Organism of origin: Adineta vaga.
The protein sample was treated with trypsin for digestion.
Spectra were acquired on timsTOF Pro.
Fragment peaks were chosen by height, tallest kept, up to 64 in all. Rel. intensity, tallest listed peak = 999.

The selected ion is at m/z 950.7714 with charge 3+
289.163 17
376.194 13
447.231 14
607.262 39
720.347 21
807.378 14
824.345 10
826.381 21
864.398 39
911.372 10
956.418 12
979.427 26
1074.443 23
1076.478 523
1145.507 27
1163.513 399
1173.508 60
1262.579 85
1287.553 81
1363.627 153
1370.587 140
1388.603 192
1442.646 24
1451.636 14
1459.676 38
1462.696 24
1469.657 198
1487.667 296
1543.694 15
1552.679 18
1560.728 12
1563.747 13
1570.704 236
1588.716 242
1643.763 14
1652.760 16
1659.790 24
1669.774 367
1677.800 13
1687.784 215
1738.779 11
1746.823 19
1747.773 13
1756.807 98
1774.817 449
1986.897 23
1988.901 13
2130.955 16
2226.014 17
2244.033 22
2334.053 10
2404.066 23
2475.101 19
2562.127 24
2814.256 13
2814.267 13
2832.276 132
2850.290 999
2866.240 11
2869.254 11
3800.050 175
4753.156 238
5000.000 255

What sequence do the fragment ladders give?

The precursor's neutral mass is 2849.292 Da, given m/z 950.7714 and charge 3+.

The y-ion series, read from the C-terminus, with a start of 19.018 (water plus a proton):
y 289.163: +270.145 = a gap that fits N + R (order open)
y 376.194: +87.031 = S
y 447.231: +71.037 = A
y 607.262: +160.031 = C(+57.02)
y 720.347: +113.085 = L/I
y 807.378: +87.031 = S
y 864.398: +57.020 = G
y 979.427: +115.029 = D
y 1076.478: +97.051 = P
y 1163.513: +87.035 = S
y 1262.579: +99.066 = V
y 1363.627: +101.048 = T
y 1462.696: +99.069 = V
y 1563.747: +101.051 = T
y 1677.800: +114.053 = N
Remaining mass between the last y ion and MH+: 1172.50 = a stretch of undetermined residues

b ladder (N-terminus first), start = proton (1.007):
b 824.345: +823.338 = a stretch of undetermined residues
b 911.372: +87.027 = S
b 1074.443: +163.071 = Y
b 1173.508: +99.065 = V
b 1287.553: +114.045 = N
b 1388.603: +101.050 = T
b 1487.667: +99.064 = V
b 1588.716: +101.049 = T
b 1687.784: +99.068 = V
b 1774.817: +87.033 = S
b 1986.897: +212.080 = a gap that fits D + P (order open)
b 2130.955: +144.058 = a gap that fits G + S (order open)
b 2244.033: +113.078 = L/I
b 2404.066: +160.033 = C(+57.02)
b 2475.101: +71.035 = A
b 2562.127: +87.026 = S
MH+ less water exceeds the last b ion by 270.16, corresponding to a gap that fits N + R (order open)

Partial sequence: <gap 823.338>SYVNTVTVSPDGSLC(+57.02)AS<gap 270.145>. I and L are not distinguished.

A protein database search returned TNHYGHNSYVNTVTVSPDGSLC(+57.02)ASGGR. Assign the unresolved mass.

823.338 Da is TNHYGHN, whose residues add up to 823.336.
270.145 Da is GGR, whose residues add up to 270.144.
Calculated mass 2849.279 Da; observed 2849.292 Da.

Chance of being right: 0.99
Assignments: {"289.16": "y3", "376.19": "y4", "447.23": "y5", "607.26": "y6", "720.35": "y7", "807.38": "y8", "824.35": "b7", "864.40": "y9", "911.37": "b8", "979.43": "y10", "1074.44": "b9", "1076.48": "y11", "1145.51": "y12-H2O", "1163.51": "y12", "1173.51": "b10", "1262.58": "y13", "1287.55": "b11", "1363.63": "y14", "1370.59": "b12-H2O", "1388.60": "b12", "1459.68": "a13", "1462.70": "y15", "1469.66": "b13-H2O", "1487.67": "b13", "1560.73": "a14", "1563.75": "y16", "1570.70": "b14-H2O", "1588.72": "b14", "1659.79": "y17-H2O", "1669.77": "b15-H2O", "1677.80": "y17", "1687.78": "b15", "1746.82": "a16", "1756.81": "b16-H2O", "1774.82": "b16", "1986.90": "b18", "2130.96": "b20", "2226.01": "b21-H2O", "2244.03": "b21", "2404.07": "b22", "2475.10": "b23", "2562.13": "b24", "2850.29": "prec"}